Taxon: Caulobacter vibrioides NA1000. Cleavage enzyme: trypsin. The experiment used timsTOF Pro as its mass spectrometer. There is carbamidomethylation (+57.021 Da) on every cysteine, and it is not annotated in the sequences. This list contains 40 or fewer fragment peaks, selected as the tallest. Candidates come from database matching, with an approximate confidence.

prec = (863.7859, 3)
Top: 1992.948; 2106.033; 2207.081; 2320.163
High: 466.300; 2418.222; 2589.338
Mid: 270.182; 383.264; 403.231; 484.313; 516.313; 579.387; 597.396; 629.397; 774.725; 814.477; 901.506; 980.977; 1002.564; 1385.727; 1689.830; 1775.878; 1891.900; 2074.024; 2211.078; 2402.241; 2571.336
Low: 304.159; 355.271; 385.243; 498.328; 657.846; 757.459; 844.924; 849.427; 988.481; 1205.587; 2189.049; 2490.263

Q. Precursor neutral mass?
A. First m/z − 1.00728, then × 3: 2588.336 Da.

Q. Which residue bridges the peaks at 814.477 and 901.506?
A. Subtraction gives 87.029, which matches the residue mass of serine (S) (87.032).

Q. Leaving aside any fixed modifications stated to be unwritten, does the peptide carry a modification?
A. No, nothing to report.

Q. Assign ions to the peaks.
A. y2 +ER (304.159) | y3 +V (403.231) | y4 +L (516.313) | y5 +I (629.397) | y6 +Q (757.459) | y7 +G (814.477) | y8 +S (901.506) | y9 +T (1002.564) | y17 (1891.900) | y18 +T (1992.948) | y19 +I (2106.033) | y20 +T (2207.081) | y21 +L (2320.163) | y23 +AV (2490.263) | b3 +VAV (270.182) | b4 +L (383.264) | b5 +T (484.313) | b6 +I (597.396) | b12^2+ (657.846) | b13 +A (1385.727) | b16^2+ +SDT (844.924) | b17 +S (1775.878) | b19^2+ +GQ (980.977) | b20 +I (2074.024) | y20-H2O (2189.049) | b5-H2O (466.300) | b6-H2O (579.387) | a4 (355.271) | parent (2589.338) | AVLT internal (385.243)

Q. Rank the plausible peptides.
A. VAVLTITDTRDEASDTSGQILVER - 98%